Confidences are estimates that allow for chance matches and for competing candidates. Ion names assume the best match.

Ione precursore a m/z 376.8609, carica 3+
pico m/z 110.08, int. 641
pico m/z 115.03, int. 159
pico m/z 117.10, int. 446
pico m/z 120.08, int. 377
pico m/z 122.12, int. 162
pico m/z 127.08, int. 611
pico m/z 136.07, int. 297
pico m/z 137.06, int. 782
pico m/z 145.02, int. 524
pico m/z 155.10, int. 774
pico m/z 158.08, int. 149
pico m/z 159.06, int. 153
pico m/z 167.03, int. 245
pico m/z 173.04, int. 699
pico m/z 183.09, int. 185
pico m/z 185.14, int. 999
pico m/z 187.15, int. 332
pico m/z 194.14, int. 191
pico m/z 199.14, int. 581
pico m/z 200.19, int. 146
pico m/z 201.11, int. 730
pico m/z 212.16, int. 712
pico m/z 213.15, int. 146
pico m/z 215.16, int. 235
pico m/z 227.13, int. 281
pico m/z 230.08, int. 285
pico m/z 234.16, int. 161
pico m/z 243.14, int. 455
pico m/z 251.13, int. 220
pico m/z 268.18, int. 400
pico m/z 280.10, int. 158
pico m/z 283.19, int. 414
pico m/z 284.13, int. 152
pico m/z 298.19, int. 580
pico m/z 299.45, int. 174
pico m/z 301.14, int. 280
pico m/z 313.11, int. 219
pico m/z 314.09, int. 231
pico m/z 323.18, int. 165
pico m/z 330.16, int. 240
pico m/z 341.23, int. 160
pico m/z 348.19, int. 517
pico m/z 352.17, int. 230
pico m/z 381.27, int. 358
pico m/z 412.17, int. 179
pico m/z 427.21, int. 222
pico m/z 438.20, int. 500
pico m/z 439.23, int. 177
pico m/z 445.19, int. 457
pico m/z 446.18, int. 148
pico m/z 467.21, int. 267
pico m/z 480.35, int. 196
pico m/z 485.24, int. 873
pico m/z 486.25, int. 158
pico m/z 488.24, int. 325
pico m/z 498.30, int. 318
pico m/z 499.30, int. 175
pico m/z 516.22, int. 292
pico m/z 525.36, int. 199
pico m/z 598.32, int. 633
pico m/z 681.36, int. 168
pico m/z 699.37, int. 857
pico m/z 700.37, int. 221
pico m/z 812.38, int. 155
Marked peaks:
185.14: y1+ +R[Label:13C(6)15N(4)]
348.19: y2+ +Y
485.24: y3+ +H
243.14: y3++
598.32: y4+ +L
699.37: y5+ +T
812.38: y6+ +L
145.02: b2+ +SG
330.16: y2-H2O+
467.21: y3-H2O+
127.08: b2-H2O+
412.17: b5-H2O+
117.10: a2+
110.08: imm. H
136.07: imm. Y
486.25: y3+ 13C
700.37: y5+ 13C
Putative peptide: SGGDLTLHYR[Label:13C(6)15N(4)]
Certainty: 99%
Other possibilities: none close
Chemical formula: C42[13C]6H75N11[15N]4O16; Precursor error: +0.9 ppm; Bonds covered: 7 of 9; Residues whose order the peaks leave open: S1-G2, G3-D4

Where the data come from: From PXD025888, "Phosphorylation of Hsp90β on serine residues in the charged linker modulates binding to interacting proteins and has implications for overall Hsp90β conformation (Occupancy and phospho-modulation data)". Sample species: Homo sapiens. The instrument was Orbitrap Fusion. Fragment tolerance: 0.5 m/z.